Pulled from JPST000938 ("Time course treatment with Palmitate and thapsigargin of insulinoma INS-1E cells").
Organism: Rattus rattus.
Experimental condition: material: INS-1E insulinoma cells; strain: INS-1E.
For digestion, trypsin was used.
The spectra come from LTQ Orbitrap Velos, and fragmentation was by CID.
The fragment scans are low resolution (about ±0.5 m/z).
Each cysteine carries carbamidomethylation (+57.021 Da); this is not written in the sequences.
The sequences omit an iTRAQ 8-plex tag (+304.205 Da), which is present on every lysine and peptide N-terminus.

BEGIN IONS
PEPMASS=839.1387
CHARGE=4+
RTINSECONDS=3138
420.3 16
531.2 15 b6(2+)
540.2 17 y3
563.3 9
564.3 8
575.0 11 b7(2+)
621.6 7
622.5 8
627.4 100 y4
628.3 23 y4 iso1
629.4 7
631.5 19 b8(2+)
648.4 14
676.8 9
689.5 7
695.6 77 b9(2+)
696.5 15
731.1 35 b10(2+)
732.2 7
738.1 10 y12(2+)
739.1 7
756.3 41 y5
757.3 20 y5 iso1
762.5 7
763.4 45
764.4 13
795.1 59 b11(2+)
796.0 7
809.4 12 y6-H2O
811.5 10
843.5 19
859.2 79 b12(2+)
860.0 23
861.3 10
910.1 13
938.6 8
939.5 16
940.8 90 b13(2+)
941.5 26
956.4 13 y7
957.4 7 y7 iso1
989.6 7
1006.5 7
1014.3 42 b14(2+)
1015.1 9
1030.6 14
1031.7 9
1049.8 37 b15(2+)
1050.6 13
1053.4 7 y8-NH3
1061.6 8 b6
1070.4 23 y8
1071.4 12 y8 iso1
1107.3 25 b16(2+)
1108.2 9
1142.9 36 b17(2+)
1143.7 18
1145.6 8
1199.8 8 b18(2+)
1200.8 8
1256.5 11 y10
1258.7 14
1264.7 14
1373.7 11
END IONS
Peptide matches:
1. RQDLEDSLQAQQYFADANEAESW(diox)M(ox)R (85%)
Calculated mass: 3352.5209 Da | Error: +1.4 ppm | Order taken from the database: R1-D6, E19-A20, W23-R25